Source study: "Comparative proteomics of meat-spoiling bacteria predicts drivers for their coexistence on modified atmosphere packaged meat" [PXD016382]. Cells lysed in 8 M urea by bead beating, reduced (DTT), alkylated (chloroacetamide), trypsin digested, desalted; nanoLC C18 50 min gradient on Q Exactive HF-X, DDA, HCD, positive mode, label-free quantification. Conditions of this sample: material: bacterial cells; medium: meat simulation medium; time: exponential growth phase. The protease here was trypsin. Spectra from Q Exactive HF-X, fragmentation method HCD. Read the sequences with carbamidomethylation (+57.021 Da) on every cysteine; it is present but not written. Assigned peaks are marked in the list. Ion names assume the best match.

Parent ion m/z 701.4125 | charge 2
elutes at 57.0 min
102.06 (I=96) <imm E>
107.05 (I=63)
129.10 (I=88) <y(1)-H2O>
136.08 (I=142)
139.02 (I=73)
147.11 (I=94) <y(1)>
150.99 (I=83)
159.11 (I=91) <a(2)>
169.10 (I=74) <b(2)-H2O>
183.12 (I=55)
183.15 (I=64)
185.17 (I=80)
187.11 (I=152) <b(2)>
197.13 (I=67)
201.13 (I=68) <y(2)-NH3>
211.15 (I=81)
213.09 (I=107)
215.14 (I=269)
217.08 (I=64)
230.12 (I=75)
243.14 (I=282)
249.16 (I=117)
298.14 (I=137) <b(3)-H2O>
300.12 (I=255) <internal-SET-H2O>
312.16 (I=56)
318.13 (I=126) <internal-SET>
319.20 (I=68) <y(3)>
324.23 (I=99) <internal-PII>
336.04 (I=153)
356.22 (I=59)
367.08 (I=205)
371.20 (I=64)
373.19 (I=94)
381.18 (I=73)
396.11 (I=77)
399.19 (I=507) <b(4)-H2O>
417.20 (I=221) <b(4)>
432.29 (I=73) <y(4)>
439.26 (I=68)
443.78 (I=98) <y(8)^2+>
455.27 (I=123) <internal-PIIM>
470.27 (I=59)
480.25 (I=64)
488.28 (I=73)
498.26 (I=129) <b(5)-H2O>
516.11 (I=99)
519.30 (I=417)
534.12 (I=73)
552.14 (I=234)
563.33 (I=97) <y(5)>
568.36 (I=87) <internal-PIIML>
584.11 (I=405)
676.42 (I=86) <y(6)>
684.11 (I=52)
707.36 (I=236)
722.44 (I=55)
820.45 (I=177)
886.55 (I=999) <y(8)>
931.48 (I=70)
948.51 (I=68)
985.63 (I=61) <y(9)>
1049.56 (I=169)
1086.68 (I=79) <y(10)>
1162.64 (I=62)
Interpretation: VSETVPIIMLTAK
Chance of being right: 99%
Mods: none; Matched intensity: 45%; Bonds covered: 9 of 12; Source protein: Response regulator transcription factor (RAK27_01165, A0AAW9K1J1); Precursor neutral mass: 1400.810 Da